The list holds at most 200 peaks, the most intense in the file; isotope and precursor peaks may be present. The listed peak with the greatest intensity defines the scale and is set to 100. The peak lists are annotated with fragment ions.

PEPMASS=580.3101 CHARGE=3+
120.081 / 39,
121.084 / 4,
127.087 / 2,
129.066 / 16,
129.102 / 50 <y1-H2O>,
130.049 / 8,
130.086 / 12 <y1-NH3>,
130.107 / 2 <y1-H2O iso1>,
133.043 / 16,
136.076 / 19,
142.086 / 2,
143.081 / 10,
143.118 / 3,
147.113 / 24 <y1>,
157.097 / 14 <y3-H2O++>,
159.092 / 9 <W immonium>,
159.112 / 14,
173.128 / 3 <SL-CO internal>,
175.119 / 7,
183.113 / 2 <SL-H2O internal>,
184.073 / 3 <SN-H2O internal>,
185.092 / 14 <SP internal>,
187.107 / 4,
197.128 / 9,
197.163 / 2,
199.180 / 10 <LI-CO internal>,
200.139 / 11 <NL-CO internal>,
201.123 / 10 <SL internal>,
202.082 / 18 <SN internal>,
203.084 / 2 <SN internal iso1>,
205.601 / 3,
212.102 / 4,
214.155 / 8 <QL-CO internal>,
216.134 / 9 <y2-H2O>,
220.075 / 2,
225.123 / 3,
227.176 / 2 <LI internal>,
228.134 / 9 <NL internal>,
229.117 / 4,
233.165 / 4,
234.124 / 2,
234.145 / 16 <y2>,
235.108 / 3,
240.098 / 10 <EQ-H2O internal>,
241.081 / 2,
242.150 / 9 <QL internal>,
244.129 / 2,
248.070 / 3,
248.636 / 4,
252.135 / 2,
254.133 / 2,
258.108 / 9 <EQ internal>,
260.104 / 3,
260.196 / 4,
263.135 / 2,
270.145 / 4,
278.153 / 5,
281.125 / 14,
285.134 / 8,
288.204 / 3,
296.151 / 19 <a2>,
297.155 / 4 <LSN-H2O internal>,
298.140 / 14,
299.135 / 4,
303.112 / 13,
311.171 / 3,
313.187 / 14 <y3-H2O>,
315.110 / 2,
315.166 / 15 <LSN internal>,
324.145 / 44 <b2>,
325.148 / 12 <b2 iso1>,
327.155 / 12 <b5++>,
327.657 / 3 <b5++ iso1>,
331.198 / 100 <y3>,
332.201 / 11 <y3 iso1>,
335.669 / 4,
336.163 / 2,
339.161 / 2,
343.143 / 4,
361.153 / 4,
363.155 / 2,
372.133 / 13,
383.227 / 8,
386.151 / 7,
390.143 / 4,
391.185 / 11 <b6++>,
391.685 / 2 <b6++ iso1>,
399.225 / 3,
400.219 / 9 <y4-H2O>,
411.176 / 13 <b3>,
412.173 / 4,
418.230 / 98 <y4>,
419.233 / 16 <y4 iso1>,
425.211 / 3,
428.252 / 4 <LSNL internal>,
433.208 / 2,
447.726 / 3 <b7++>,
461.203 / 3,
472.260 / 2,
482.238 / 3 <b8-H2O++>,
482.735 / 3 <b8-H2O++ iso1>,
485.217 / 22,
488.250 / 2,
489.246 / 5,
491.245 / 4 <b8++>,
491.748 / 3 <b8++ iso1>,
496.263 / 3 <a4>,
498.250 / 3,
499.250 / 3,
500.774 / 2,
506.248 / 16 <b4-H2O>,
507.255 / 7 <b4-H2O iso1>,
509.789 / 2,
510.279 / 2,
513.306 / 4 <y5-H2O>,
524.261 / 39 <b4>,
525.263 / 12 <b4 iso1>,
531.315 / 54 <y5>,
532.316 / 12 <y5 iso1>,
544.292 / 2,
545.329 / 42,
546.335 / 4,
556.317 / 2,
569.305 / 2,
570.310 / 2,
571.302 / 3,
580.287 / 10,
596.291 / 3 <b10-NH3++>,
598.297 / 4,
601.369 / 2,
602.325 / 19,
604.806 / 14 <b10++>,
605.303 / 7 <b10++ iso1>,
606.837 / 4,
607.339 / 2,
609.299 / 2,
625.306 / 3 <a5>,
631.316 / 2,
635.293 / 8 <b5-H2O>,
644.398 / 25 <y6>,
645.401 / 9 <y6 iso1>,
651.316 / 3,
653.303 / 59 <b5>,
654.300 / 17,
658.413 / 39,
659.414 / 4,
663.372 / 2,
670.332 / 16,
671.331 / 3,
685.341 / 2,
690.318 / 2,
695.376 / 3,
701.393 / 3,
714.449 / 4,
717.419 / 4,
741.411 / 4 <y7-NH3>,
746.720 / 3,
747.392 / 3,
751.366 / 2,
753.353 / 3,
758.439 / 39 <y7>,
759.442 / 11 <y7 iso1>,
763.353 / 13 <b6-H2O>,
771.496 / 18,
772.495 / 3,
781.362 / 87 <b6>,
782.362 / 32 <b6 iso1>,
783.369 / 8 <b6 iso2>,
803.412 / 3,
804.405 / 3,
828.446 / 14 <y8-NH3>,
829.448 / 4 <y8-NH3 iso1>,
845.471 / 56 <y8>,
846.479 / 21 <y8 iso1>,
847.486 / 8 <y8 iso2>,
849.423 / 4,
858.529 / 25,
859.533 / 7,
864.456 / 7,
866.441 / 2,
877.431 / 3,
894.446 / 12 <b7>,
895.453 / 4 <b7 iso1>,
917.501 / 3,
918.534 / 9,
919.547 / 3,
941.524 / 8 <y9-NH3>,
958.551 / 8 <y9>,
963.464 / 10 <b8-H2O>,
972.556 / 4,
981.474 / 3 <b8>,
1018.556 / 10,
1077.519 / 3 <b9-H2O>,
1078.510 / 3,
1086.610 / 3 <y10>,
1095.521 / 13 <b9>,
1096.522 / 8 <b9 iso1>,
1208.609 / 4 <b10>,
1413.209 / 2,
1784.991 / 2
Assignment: HWSLEQLSNLISPSK
Match confidence: 0.99
Lower-ranked matches: none
Molecular formula: C78H123N21O24
Precursor error: +2.0 ppm
Explained intensity: 65%
Backbone bonds with an ion: 13 of 14
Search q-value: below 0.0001
Protein's organism: Nematostella vectensis

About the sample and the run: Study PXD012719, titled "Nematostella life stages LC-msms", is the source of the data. Organism of origin: Nematostella vectensis. Enzyme used for proteolysis: trypsin. Acquisition details: instrument Q Exactive, fragmentation HCD.